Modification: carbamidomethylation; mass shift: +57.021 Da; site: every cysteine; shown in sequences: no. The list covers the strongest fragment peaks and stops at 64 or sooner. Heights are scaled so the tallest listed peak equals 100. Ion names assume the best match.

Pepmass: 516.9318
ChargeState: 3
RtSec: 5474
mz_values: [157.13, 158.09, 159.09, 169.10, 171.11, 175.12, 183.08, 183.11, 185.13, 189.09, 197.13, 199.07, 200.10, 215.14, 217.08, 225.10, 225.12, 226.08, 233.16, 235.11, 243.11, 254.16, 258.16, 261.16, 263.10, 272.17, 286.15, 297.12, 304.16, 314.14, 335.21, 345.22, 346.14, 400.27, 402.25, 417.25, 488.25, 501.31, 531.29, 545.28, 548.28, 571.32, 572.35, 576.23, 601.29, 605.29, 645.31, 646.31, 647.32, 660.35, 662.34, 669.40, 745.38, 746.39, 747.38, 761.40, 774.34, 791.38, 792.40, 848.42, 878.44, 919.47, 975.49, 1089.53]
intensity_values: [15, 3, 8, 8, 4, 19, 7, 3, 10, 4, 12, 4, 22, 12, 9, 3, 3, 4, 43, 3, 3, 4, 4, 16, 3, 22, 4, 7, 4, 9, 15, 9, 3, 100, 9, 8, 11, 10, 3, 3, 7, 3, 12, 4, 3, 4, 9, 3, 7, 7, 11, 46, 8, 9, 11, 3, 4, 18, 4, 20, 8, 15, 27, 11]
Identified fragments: 233.16 (a_2), 261.16 (b_2), 314.14 (int(AQN)), 400.27 (y_3), 488.25 (y_8²⁺), 545.28 (y_9²⁺), 576.23 (int(PSEFD)), 878.44 (y_7), 975.49 (y_8), 1089.53 (y_9)
Likeliest peptide: FLAQNPSEFDPRK - 90%
Mods: none | Formula: C70H105N19O21 | Calculated monoisotopic mass: 1547.7732 Da | Bond coverage: 5 of 12 | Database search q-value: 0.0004 | Species: Pseudomonas aeruginosa | Observed mass: 1547.774 Da

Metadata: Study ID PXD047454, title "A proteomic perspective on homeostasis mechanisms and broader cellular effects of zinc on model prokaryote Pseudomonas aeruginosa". The material is from Pseudomonas aeruginosa PAO1. The enzyme used for digestion was trypsin. Data acquired on Q Exactive.